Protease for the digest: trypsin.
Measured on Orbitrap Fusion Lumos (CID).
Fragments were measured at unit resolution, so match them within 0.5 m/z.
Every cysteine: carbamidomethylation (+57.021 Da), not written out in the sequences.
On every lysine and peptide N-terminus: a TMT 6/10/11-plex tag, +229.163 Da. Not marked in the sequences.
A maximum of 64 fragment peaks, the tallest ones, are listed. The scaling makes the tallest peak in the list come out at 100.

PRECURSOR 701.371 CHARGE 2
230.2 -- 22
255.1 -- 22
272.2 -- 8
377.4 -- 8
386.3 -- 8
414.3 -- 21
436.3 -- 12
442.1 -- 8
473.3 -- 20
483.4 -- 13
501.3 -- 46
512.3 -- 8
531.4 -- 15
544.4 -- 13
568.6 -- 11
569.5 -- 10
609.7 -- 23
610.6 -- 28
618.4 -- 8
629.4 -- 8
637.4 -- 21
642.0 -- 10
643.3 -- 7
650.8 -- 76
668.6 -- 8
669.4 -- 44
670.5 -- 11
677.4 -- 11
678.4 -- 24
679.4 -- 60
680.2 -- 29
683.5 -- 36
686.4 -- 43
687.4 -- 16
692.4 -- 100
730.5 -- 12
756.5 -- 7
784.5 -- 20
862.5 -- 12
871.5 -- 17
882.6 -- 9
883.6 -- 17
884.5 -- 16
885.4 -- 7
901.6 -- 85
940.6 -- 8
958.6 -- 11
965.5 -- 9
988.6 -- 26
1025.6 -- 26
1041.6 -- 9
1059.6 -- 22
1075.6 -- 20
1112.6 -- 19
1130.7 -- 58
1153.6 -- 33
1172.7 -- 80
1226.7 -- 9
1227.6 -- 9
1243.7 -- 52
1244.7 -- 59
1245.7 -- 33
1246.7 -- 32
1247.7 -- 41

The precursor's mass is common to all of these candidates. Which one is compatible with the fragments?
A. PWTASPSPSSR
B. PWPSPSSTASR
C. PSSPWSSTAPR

PSSPWSSTAPR, choice C.

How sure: high
Assigned peaks:
272.2  y2
531.4  y5
618.4  y6
901.6  y8
988.6  y9
1075.6  y10
414.3  b2
501.3  b3
784.5  b5
871.5  b6
958.6  b7
1059.6  b8
1130.7  b9
883.6  y8-18
483.4  b3-18
940.6  b7-18
1041.6  b8-18
1112.6  b9-18
386.3  a2
473.3  a3
756.5  a5
692.4  p-18^2